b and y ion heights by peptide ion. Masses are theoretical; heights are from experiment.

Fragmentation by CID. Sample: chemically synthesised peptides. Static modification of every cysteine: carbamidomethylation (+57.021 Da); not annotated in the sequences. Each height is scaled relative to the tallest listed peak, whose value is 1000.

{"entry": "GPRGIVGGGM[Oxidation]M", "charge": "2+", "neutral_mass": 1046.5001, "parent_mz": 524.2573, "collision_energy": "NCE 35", "data": [[898.456, 130, "b(10)"], [751.421, 190, "b(9)"], [737.332, 50, "y(8)"], [694.399, 150, "b(8)"], [680.311, 10, "y(7)"], [637.378, 150, "b(7)"], [580.357, 830, "b(6)"], [567.227, 280, "y(6)"], [495.747, 660, "y(10)++"], [481.288, 350, "b(5)"], [468.158, 620, "y(5)"], [449.732, 1000, "b(10)++"], [411.137, 70, "y(4)"], [376.214, 50, "b(9)++"], [368.204, 40, "b(4)"], [354.115, 80, "y(3)"], [319.193, 130, "b(7)++"], [311.183, 60, "b(3)"], [297.094, 110, "y(2)"], [150.058, 20, "y(1)"]]}

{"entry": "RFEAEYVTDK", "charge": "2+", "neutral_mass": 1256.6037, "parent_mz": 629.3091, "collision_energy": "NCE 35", "data": [[1111.505, 730, "b(9)"], [1101.510, 80, "y(9)"], [996.479, 430, "b(8)"], [954.441, 30, "y(8)"], [895.431, 1000, "b(7)"], [825.399, 130, "y(7)"], [796.362, 530, "b(6)"], [754.362, 30, "y(6)"], [633.299, 130, "b(5)"], [625.319, 20, "y(5)"], [504.257, 80, "b(4)"], [498.743, 50, "b(8)++"], [462.256, 120, "y(4)"], [448.219, 10, "b(7)++"], [433.219, 190, "b(3)"], [398.685, 20, "b(6)++"], [363.187, 520, "y(3)"], [304.177, 30, "b(2)"], [262.140, 240, "y(2)"]]}

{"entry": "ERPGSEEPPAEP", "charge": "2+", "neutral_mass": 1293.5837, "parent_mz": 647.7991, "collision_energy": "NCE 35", "data": [[1179.528, 230, "b(11)"], [1050.485, 90, "b(10)"], [1009.447, 100, "y(10)"], [882.395, 20, "b(8)"], [785.342, 240, "b(7)"], [768.341, 60, "y(7)"], [656.300, 20, "b(6)"], [639.298, 60, "y(6)"], [590.267, 1000, "b(11)++"], [583.278, 10, "y(11)++"], [525.746, 40, "b(10)++"], [510.256, 220, "y(5)"], [490.228, 10, "b(9)++"], [413.203, 30, "y(4)"], [286.151, 70, "b(2)"], [245.113, 10, "y(2)"]]}

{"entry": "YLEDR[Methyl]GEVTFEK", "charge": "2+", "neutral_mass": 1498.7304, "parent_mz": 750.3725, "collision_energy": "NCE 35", "data": [[1353.632, 1000, "b(11)"], [1336.674, 40, "y(11)"], [1224.589, 900, "b(10)"], [1223.590, 140, "y(10)"], [1094.548, 80, "y(9)"], [1077.521, 740, "b(9)"], [979.521, 470, "y(8)"], [976.473, 790, "b(8)"], [877.405, 570, "b(7)"], [809.404, 160, "y(7)"], [691.341, 150, "b(5)"], [677.320, 140, "b(11)++"], [668.841, 150, "y(11)++"], [623.340, 260, "y(5)"], [612.299, 230, "y(10)++"], [547.777, 560, "y(9)++"], [539.264, 90, "b(9)++"], [524.271, 380, "y(4)"], [521.224, 180, "b(4)"], [490.264, 560, "y(8)++"], [488.740, 200, "b(8)++"], [439.206, 20, "b(7)++"], [423.224, 320, "y(3)"], [406.197, 60, "b(3)"], [405.206, 30, "y(7)++"], [277.155, 150, "b(2)"], [276.155, 200, "y(2)"]]}